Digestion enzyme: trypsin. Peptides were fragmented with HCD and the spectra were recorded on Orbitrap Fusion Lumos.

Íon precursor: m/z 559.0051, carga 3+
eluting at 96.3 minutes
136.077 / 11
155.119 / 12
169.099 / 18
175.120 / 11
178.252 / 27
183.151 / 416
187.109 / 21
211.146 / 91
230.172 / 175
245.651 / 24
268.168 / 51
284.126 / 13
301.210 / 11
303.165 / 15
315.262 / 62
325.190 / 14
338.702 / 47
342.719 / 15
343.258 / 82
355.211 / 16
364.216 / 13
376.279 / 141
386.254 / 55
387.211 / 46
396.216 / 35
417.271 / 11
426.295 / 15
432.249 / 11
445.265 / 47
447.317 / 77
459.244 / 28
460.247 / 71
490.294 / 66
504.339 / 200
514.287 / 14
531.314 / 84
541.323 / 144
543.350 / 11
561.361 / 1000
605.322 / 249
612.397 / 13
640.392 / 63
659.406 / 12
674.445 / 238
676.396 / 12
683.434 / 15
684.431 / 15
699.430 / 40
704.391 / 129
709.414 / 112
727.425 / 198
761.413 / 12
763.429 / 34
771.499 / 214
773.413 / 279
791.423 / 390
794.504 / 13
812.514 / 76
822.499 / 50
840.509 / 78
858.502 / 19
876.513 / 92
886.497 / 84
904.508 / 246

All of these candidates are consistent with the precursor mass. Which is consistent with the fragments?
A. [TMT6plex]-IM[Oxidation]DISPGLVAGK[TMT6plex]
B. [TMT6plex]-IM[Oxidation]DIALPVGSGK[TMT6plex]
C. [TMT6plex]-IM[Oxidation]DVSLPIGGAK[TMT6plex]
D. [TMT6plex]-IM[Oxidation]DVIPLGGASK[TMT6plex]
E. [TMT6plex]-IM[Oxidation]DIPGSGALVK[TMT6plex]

Answer: C

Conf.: high
Fragment ions: y4 = 561.361, internal LP-CO = 183.151, b5 = 791.423, b5-H2O = 773.413, b3 = 605.322, b6 = 904.508, y5 = 674.445, y6 = 771.499, y3 = 504.339, b5-CH4SO = 727.425, intact tag = 230.172, b3-CH4SO = 541.323, y1 = 376.279, b4 = 704.391, a6 = 876.513, internal LP = 211.146, b6-H2O = 886.497, b1 = 343.258, b6-CH4SO = 840.509, y2 = 447.317, b2 = 490.294, b4-CH4SO = 640.392, a1 = 315.262, y6(2+) = 386.254, internal PIG = 268.168, a5 = 763.429, internal VS = 187.109, internal VS-H2O = 169.099, b2-CH4SO = 426.295, internal PIGG = 325.190, a4 = 676.396, y4-H2O = 543.350